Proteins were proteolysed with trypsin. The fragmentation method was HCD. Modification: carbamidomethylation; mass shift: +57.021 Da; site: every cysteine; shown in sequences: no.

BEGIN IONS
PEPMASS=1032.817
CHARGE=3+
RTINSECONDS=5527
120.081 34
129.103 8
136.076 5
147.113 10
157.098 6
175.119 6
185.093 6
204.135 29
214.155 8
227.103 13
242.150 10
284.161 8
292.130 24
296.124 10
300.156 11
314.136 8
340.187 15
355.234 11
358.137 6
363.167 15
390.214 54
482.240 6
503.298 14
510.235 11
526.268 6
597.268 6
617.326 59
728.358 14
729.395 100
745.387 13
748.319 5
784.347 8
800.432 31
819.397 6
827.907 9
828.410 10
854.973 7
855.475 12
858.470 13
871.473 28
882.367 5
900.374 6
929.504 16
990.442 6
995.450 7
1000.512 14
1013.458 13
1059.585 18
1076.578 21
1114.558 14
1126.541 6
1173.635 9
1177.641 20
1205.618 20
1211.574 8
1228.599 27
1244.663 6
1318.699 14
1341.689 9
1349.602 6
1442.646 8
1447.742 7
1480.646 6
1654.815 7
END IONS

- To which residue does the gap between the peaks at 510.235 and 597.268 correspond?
  Here the gap is 87.033, a match for serine (S) with its residue mass of 87.032.

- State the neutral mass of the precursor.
  3095.429 Da, which is the difference m/z − 1.00728 multiplied by 3.

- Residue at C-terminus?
  Lysine [K].

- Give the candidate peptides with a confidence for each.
  SGFAFSSSELLDNSPSEINNEAAPEIWGK
Est. probability: 0.99
Not ruled out: none

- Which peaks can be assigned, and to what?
  120.081: imm F
129.103: y1-H2O
147.113: y1
157.098: int. SP-CO
185.093: int. SP
204.135: y2
227.103: int. PE
292.130: b3
296.124: int. PSE-H2O
314.136: int. PSE
340.187: int. PEI
358.137: int. NNE
363.167: b4
390.214: y3
482.240: a5
503.298: y4
510.235: b5
526.268: int. PEIW
597.268: b6
729.395: y6
800.432: y7
819.397: y15-NH3 2+
827.907: y15 2+
828.410: y15 2+ M+1
871.473: y8
882.367: b9-H2O
900.374: b9
995.450: b10-H2O
1000.512: y9
1013.458: b10
1114.558: y10
1126.541: b11
1211.574: y11-NH3
1228.599: y11
1341.689: y12
1442.646: b14
1654.815: y15

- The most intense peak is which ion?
  The peak at m/z 729.395 belongs to y6, i.e. the last 6 residues (PEIWGK), charge 1+.

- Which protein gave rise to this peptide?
  Protein prune homolog 2 (PRUNE2, Q8WUY3), residues 839 to 867.

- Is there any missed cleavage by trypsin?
  Count: 0.